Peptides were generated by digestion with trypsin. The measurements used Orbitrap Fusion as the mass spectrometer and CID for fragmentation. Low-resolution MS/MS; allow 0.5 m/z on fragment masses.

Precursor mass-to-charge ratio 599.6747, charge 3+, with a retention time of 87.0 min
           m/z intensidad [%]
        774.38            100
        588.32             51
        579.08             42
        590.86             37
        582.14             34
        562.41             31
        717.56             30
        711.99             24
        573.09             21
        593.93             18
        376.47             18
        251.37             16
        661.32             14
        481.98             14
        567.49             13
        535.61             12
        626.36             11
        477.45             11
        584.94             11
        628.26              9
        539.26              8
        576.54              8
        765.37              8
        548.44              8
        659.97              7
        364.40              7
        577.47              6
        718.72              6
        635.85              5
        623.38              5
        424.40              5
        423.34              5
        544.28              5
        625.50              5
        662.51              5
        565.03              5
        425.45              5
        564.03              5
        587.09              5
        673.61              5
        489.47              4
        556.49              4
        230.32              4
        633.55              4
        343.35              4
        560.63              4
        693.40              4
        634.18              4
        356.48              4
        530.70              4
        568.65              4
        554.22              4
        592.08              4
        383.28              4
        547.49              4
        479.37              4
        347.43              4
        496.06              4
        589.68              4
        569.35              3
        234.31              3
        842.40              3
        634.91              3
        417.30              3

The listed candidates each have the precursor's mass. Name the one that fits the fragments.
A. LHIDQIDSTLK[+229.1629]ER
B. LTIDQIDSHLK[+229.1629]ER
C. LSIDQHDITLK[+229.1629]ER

Option A. Ion matches (b and y): 11 for A, 4 for B and 5 for C.

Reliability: 0.95
Assigned peaks: y(6)++ (481.98), y(7)++ (539.26), p-H2O+++ (593.93), y(9)++ (659.97), y(3) (661.32), y(3) M+1 (662.51), y(10)++ (717.56), y(4) (774.38), y(12)++ (842.40)